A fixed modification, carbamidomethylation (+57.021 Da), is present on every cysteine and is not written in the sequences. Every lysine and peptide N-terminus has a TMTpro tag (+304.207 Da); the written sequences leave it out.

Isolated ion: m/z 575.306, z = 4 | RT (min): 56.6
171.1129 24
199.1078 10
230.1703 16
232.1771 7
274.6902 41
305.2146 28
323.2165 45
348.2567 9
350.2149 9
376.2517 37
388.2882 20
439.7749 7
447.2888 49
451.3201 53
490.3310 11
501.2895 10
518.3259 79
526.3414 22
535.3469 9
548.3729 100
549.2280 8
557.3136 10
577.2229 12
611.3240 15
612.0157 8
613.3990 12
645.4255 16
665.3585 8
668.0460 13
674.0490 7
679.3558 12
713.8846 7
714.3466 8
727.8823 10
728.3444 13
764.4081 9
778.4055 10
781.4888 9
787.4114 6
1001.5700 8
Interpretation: AAVVVS[Phospho]KS[Phospho]GS[Phospho]LK (outside chance, 35%); or anything else (favoured, 65%)
Measured neutral mass: 2297.195 Da
Identified fragments:
305.2146,cleaved tag
348.2567,a(1)
376.2517,b(1)
447.2888,b(2)
451.3201,y(1)
645.4255,b(4)
778.4055,y(8)-98^2+

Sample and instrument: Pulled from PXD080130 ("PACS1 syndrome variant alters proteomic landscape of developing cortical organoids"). Sampled organism(s): Homo sapiens. Organoids were sonicated and digested with trypsin on S-Traps, then labelled in five TMTpro 16-plexes with a pooled reference channel. Peptides were split for high-pH reverse-phase fractionation (8 fractions) and Fe-NTA phosphopeptide enrichment (5 fractions), then analysed on an Orbitrap Fusion Lumos. The sample: material: cortical organoids. The digesting enzyme was trypsin. Acquisition: HCD on Orbitrap Fusion Lumos.